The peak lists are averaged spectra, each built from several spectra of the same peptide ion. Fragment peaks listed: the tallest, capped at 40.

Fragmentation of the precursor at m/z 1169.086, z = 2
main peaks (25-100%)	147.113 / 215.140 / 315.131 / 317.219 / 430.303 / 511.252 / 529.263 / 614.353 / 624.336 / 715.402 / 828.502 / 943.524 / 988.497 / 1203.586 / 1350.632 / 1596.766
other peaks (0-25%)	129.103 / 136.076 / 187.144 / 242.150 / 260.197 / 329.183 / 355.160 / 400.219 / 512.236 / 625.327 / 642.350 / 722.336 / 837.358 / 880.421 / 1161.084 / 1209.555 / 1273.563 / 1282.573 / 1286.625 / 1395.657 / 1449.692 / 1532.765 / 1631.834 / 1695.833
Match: TLNAEIVFVM[Oxidation]SQGTDTPEQLK, probability 0.99
Formula: C101H165N25O36S | Monoisotopic mass: 2336.1570 Da | Intensity explained: 73% | Species: Escherichia coli | Order taken from the database: T1-L2, S11-Q12, G13-D15, P17-Q19
Matched peaks: 129.103 is y1-H2O; 147.113 is y1; 187.144 is a2; 215.140 is b2; 242.150 is QL internal; 260.197 is y2; 315.131 is NAE internal; 329.183 is b3; 355.160 is PEQ internal; 400.219 is b4; 511.252 is b5-H2O; 512.236 is b5-NH3; 529.263 is b5; 614.353 is y5; 624.336 is b6-H2O; 625.327 is b6-NH3; 642.350 is b6; 715.402 is y6; 988.497 is y9; 1203.586 is y11; 1286.625 is y12-CH4SO; 1350.632 is y12; 1449.692 is y13; 1532.765 is y14-CH4SO; 1596.766 is y14; 1631.834 is y15-CH4SO; 1695.833 is y15

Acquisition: The analysed material came from Escherichia coli. Spectra were acquired by HCD fragmentation.